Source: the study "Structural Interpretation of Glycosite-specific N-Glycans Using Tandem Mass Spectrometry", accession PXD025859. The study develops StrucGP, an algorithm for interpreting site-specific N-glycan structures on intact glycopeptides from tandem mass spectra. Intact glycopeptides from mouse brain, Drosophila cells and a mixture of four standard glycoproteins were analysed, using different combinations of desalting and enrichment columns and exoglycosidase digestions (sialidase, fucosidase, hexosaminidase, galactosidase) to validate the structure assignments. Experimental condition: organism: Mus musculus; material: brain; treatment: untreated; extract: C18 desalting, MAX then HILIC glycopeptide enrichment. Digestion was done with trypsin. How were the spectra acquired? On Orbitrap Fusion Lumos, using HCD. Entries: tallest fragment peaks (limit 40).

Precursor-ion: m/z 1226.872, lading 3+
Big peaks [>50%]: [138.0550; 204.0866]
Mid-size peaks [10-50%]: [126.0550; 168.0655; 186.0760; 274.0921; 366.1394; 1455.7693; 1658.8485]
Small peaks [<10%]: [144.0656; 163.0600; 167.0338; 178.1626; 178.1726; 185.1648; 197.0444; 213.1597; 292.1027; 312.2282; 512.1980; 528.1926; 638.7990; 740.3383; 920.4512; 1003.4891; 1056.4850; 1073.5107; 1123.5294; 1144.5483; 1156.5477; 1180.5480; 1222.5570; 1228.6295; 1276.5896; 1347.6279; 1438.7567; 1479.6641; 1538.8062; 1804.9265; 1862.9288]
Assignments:
ion	m/z
oxonium HexNAc fragment	138.0550
oxonium HexNAc fragment	144.0656
oxonium HexNAc-2H2O	168.0655
a2	185.1648
oxonium HexNAc-H2O	186.0760
oxonium HexNAc	204.0866
b2	213.1597
b3	312.2282
oxonium HexHexNAc	366.1394
oxonium HexHexNAcFuc	512.1980
oxonium Hex2HexNAc	528.1926
y10-NH3	1056.4850
y10	1073.5107
y11	1144.5483
Y0	1455.7693
Y1	1658.8485
Y1+Fuc	1804.9265
Possible peptides:
1) VLVAPPSEEANTTK with an N-glycan of about 2223 Da, composition not settled [0.90]
Precursor neutral mass: 3677.594 Da